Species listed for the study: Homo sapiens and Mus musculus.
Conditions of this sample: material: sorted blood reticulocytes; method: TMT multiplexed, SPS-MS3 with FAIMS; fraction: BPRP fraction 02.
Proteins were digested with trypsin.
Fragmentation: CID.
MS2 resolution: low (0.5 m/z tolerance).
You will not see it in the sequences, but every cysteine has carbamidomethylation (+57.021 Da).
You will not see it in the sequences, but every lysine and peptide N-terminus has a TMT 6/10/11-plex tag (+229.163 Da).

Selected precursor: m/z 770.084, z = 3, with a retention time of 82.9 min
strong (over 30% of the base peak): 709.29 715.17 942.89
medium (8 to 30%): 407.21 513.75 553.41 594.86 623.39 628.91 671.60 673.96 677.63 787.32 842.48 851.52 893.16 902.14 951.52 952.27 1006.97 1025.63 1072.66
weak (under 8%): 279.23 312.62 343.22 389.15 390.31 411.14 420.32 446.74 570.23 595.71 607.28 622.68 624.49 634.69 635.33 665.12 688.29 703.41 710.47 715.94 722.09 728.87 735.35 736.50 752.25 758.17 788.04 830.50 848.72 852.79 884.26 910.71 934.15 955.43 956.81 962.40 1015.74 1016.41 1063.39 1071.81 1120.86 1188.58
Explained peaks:
- 279.23: y2 +LF
- 407.21: y3 +Q
- 607.28: y5 +TV
- 735.35: y6 +Q
- 343.22: b1 +L
- 553.41: b3 +PL
- 1025.63: b8
- 1188.58: b9 +Y
- 594.86: b9 2+
- 623.39: b10 2+ +G
- 673.96: b11 2+ +T
- 787.32: b13 2+ +NL
- 851.52: b14 2+ +Q
- 902.14: b15 2+ +T
- 951.52: b16 2+ +V
- 830.50: y7-H2O
- 842.48: b14-H2O 2+
- 893.16: b15-H2O 2+
- 942.89: b16-H2O 2+
- 736.50: y6 13C
Best match: LPLAQSADYGTNLQTVQLF
Certainty: fairly confident
Modifications: only the fixed ones; Molecular formula: C102[13C]4H167N24[15N]O32; Theoretical neutral mass: 2307.2314 Da; Backbone bonds with an ion: 11 of 18; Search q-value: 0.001; Neutral mass: 2307.230 Da; Cleavage: one end was not made by the enzyme; Residues the ladder does not order: P2-L3, A4-D8, N12-L13, L18-F19